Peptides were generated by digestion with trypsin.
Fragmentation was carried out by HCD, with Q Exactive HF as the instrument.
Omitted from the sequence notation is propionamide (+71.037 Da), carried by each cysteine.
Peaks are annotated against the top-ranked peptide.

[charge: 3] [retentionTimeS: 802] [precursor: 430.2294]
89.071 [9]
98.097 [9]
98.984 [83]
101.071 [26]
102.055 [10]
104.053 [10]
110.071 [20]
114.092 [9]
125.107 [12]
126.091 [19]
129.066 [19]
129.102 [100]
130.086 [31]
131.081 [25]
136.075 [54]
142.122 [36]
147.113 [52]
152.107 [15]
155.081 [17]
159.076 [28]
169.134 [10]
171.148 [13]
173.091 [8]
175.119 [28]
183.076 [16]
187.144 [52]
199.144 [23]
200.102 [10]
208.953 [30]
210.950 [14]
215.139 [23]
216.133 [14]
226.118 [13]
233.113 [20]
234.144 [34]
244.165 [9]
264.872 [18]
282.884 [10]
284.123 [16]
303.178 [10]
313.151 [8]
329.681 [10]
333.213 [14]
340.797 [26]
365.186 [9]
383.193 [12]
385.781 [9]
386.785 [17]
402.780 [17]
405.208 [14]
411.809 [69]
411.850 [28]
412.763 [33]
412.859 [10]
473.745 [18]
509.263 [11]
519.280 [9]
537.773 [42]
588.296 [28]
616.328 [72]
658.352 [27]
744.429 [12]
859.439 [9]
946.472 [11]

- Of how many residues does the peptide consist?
  Length: 13 residues.

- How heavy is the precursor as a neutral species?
  It comes to 1287.666 Da, via (m/z − 1.00728) × 3.

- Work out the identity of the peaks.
  147.113 → y1 +K
234.144 → y2 +S
333.213 → y3 +V
519.280 → y5 +GE
616.328 → y6 +P
744.429 → y7 +K
946.472 → y9 +SD
473.745 → y9²⁺
509.263 → y10²⁺ +A
537.773 → y11²⁺ +G
588.296 → y12²⁺ +T
215.139 → b2 +LT
129.102 → y1-H2O
130.086 → y1-NH3
216.133 → y2-H2O
405.208 → b9-H2O²⁺
187.144 → a2
244.165 → a3
284.123 → PGE internal
383.193 → PGEV internal
102.055 → imm(E)

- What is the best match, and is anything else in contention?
  LTGASDKPGEVSK (prob. 0.99)

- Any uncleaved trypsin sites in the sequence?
  Zero missed sites.